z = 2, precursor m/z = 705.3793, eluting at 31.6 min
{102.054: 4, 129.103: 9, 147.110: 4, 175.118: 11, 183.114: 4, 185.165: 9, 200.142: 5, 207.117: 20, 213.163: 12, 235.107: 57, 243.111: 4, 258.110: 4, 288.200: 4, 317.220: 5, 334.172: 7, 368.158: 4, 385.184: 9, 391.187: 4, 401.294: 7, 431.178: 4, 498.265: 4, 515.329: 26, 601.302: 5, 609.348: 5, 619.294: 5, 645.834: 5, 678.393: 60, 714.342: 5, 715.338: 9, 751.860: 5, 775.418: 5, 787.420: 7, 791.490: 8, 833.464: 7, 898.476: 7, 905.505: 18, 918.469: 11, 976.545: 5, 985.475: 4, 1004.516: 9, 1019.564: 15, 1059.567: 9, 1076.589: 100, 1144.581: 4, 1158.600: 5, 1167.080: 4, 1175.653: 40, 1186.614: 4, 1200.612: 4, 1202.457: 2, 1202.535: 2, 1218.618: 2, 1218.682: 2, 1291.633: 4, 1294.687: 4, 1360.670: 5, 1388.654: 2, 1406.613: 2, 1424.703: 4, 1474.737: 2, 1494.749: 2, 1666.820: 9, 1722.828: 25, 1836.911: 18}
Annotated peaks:
y1 +R	175.118
y2 +L	288.200
y3 +L	401.294
y4 +N	515.329
y5 +Y	678.393
y6 +I	791.490
y7 +N	905.505
y8 +N	1019.564
y9 +G	1076.589
y10 +V	1175.653
b2 +SF	235.107
b3 +V	334.172
b6 +GNN	619.294
y9-NH3	1059.567
b7-NH3	715.338
b11-NH3	1218.618
a2	207.117
int(VGNN)	385.184
Sequence: SFVGNNIYNLLR
Estimated confidence: confident
Runners-up: none in contention
Mods: none
Formula: C64H100N18O18
Monoisotopic mass: 1408.7463 Da
Explained intensity: 61%
Precursor neutral mass: 1408.744 Da

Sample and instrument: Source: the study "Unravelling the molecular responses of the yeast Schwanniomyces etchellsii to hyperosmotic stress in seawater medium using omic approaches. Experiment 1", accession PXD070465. The sample: organism: Schwanniomyces etchellsii; strain: CECT 11406; material: yeast cells. Protease: trypsin. Which instrument? TripleTOF 6600+.